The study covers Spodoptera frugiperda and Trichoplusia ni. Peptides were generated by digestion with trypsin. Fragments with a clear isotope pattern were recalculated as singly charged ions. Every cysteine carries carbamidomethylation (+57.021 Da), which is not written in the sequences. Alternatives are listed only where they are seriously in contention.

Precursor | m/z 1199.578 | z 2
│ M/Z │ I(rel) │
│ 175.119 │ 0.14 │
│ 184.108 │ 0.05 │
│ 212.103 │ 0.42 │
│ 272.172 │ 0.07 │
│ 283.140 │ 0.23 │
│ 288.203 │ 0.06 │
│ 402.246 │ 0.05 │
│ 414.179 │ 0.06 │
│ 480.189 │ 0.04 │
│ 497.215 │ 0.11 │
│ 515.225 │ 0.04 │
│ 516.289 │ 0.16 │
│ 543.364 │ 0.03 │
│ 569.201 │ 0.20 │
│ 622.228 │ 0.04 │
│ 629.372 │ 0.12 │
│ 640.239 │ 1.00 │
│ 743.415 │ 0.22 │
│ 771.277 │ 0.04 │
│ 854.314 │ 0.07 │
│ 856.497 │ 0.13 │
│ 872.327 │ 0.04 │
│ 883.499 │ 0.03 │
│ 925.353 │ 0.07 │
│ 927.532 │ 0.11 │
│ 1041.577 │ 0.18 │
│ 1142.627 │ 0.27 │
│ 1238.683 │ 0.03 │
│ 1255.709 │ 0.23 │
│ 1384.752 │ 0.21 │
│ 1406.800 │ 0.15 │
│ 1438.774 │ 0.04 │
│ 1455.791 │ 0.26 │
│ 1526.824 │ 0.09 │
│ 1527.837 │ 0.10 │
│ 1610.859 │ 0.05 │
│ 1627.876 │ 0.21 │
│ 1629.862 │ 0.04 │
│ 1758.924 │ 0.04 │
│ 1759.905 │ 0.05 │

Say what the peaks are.
175.119 = y1, 184.108 = internal PN-28, 212.103 = internal PN, 283.140 = internal PNA, 288.203 = y2, 402.246 = y3, 414.179 = internal MPNA, 515.225 = internal PNAMT, 516.289 = y4, 569.201 = b5, 622.228 = b6-18, 629.372 = y5, 640.239 = b6, 743.415 = y6, 771.277 = b7, 854.314 = b8-18, 856.497 = y7, 872.327 = b8, 925.353 = b9-18, 927.532 = y8, 1041.577 = y9, 1142.627 = y10, 1238.683 = y11-17, 1255.709 = y11, 1384.752 = y12, 1438.774 = y13-17, 1455.791 = y13, 1526.824 = y14, 1527.837 = y14 iso1, 1610.859 = y15-17, 1627.876 = y15, 1758.924 = y16

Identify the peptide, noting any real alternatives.
* [Gln->pyro-Glu]-QDMPNAMTAAELTNALNLNNLR - firm, 99%